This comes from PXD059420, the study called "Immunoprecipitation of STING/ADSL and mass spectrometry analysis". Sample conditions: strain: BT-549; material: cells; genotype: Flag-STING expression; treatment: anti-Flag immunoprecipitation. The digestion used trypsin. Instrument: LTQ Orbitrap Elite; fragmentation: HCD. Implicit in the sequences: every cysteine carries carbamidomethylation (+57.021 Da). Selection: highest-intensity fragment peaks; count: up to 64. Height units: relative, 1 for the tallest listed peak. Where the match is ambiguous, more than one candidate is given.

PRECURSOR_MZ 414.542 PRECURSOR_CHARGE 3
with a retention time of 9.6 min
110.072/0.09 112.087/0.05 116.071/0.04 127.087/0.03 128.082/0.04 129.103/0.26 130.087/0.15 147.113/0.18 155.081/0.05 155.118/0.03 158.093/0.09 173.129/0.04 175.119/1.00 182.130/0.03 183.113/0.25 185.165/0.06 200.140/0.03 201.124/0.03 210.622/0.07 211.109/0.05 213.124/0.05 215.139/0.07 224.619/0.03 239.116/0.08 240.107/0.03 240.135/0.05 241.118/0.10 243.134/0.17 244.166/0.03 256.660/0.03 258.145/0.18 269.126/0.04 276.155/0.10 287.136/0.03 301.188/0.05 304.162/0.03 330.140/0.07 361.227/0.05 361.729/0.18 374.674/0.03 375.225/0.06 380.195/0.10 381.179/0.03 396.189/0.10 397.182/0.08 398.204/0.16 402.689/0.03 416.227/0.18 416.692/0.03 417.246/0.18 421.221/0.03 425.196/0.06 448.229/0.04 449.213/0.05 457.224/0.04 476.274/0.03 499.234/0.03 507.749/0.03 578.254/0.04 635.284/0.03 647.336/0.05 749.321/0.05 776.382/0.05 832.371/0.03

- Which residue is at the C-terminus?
  K = lysine.

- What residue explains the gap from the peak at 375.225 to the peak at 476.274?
  A difference of 101.049 is observed; it matches threonine (T), residue mass 101.048.

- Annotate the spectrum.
  y1+ = 147.113; y2+ = 276.155; y3+ = 375.225; y4+ = 476.274; y6+ = 647.336; y7+ = 776.382; y8++ = 457.224; y9++ = 507.749; y1-H2O+ = 129.103; y1-NH3+ = 130.087; y2-H2O+ = 258.145; y9-NH3++ = 499.234; b2-NH3+ = 211.109; b4-H2O+ = 448.229; b4-NH3+ = 449.213; b4-H2O++ = 224.619; b5-NH3+ = 578.254; b6-NH3+ = 635.284; b7-NH3+ = 749.321; b7-H2O++ = 374.674; b8-H2O++ = 425.196; a2+ = 200.140; a3+ = 301.188; Imm-H = 110.072

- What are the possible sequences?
  QVTHEGNTVEK (firm, 99%)

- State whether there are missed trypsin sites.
  Zero.

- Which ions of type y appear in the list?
  y1, y2, y3, y4, y6, y7, y8 and y9.